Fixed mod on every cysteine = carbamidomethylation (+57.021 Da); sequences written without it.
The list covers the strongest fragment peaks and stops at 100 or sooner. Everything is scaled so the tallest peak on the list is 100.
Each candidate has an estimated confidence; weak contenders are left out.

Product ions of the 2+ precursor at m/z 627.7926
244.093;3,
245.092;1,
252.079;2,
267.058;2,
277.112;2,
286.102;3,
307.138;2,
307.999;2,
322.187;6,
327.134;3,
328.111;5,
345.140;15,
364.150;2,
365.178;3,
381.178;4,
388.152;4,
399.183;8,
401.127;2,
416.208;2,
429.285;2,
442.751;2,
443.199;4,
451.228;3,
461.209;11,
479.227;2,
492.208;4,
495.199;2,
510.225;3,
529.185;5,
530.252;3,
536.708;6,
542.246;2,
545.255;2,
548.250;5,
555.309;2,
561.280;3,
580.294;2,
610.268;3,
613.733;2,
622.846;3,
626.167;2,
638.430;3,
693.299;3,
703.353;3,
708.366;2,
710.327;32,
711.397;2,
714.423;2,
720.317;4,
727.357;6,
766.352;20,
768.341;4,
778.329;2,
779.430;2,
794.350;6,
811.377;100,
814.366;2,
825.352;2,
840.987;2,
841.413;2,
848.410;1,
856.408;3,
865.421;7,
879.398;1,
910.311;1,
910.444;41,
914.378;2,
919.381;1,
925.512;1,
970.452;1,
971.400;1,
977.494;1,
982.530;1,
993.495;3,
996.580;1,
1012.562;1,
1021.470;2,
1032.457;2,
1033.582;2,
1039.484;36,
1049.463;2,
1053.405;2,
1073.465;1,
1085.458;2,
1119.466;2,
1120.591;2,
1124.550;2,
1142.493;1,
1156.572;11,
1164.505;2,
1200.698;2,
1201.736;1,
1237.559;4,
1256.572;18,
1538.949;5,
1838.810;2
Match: TNEVTMQEFR
Probability correct: 99%
Monoisotopic mass: 1253.5710 Da | Share of listed intensity explained: 52% | Backbone bonds with an ion: 6 of 9 | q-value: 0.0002 | Protein: Fibrous sheath CABYR-binding protein (Fscb, A1EGX6) | Position in protein: 982-991 | Taxon: Mus musculus | Order not fixed by the main ion series: T1-N2, M6-Q7, F9-R10
Ion assignments: 244.09 [internal-NE], 322.19 [y2], 328.11 [b3-NH3], 345.14 [b3], 451.23 [y3], 461.21 [internal-EVTM], 545.26 [b5], 561.28 [y4-H2O], 693.30 [y5-NH3], 710.33 [y5], 794.35 [y6-NH3], 811.38 [y6], 910.44 [y7], 1021.47 [y8-H2O], 1039.48 [y8]

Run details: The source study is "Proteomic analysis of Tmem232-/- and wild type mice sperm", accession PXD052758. The sample comes from Mus musculus. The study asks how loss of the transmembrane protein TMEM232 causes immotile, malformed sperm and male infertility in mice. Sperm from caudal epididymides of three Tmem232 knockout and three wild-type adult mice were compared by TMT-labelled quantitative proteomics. The sample: material: sperm from caudal epididymis; time: 8 weeks old; multiplexed genotypes: Tmem232 knockout and wild type. Proteolytic enzyme: trypsin. MS/MS acquired on timsTOF Pro. These are deconvoluted peaks, so an ion of higher charge, the precursor included, can appear at its 1+ m/z.